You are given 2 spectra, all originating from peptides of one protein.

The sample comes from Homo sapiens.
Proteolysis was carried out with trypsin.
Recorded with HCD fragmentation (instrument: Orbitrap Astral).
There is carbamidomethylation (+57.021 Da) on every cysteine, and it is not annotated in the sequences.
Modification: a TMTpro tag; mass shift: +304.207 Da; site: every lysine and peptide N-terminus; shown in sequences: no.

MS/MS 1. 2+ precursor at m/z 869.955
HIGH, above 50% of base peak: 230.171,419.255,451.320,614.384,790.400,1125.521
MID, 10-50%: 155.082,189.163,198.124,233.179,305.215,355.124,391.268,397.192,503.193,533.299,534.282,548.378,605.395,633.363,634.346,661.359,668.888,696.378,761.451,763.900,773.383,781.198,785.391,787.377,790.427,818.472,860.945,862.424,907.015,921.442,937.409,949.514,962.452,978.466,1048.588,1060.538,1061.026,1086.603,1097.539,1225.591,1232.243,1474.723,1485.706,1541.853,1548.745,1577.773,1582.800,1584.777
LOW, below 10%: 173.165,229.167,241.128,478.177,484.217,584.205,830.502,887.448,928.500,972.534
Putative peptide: NNQEMGFYK (99%)
Assigned peaks:
y1 451.32
y2 614.38
y3 761.45
y4 818.47
y5 949.51
b1 419.26
b2 533.30
b3 661.36
b4 790.40
b5 921.44
b6 978.47
y6-H2O 1060.54
a3 633.36
precursor-H2O^2 860.95
int NQEM 503.19
intact tag 305.22

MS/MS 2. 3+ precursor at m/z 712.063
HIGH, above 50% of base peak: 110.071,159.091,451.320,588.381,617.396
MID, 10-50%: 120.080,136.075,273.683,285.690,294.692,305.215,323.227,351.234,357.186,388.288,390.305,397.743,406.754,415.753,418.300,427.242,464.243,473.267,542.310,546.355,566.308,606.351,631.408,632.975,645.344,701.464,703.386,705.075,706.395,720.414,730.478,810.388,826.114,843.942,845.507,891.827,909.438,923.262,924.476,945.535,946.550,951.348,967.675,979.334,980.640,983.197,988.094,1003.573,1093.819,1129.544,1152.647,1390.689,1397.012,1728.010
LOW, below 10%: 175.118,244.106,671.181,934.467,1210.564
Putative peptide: LQALDTGWN[Deamidated]ELHK (98%)
Assigned peaks:
y1 451.32
y2 588.38
y2^2 294.69
y3 701.46
y3^2 351.23
y4^2 415.75
y5 945.54
y5^2 473.27
y6^2 566.31
y8^2 645.34
b1 418.30
b2 546.36
b3 617.40
b4 730.48
b5 845.51
b6 946.55
b7 1003.57
y4-H2O^2 406.75
a1 390.31
precursor-NH3^3 706.40
int GW 244.11
imm. H 110.07
imm. W 159.09
intact tag 305.22

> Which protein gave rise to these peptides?
Spectrin beta chain, non-erythrocytic 1 (SPTBN1, Q01082).